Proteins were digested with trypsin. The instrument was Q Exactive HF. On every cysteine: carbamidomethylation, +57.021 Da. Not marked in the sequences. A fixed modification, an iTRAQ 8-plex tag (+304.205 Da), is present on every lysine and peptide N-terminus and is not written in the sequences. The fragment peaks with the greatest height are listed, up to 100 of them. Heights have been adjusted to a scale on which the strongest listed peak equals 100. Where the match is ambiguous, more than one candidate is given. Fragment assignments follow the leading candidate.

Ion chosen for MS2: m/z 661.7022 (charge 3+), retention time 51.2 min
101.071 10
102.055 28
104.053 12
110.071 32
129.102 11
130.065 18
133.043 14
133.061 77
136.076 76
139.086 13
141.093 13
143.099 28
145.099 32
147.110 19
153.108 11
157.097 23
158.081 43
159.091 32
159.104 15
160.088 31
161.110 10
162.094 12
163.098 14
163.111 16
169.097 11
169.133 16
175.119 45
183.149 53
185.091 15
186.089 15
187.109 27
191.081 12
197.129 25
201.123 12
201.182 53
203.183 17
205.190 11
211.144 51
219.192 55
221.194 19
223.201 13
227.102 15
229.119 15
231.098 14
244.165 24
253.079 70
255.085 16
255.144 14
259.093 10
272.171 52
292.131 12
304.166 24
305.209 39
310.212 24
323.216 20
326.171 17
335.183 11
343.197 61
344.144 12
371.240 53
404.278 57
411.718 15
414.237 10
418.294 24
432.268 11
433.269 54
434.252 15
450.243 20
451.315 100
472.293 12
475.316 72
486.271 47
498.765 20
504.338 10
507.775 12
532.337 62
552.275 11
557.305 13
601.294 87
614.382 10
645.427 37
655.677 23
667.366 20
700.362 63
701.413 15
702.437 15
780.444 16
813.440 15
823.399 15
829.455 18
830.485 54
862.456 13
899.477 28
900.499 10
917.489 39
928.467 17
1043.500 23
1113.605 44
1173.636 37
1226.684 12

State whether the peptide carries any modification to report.
No modifications to list.

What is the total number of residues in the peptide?
Peptide length = 16 residues.

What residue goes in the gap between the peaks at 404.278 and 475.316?
The match is alanine (A): gap 71.038, residue mass 71.037.

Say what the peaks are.
| m/z | ion |
|---|---|
| 102.06 | imm E |
| 133.06 | y1 |
| 229.12 | y2-NH3 |
| 326.17 | y3-NH3 |
| 343.20 | y3 |
| 404.28 | b1 |
| 414.24 | y4 |
| 475.32 | b2 |
| 701.41 | b4 |
| 899.48 | b6-H2O |
| 917.49 | b6 |
| 1113.61 | b8 |
| 1226.68 | b9 |

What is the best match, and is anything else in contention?
VAPEESPVLLTEAPLN
Certainty: 99%
Next best: none in contention

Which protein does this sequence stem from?
Cardiac muscle actin (C7M84_001131, A0A3R7N8I3), residues 452 to 467 (other genes whose proteins hold it: 31).

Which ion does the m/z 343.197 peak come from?
m/z: 343.197 | Ion: y3 | Description: the last 3 residues (PLN), charge 1+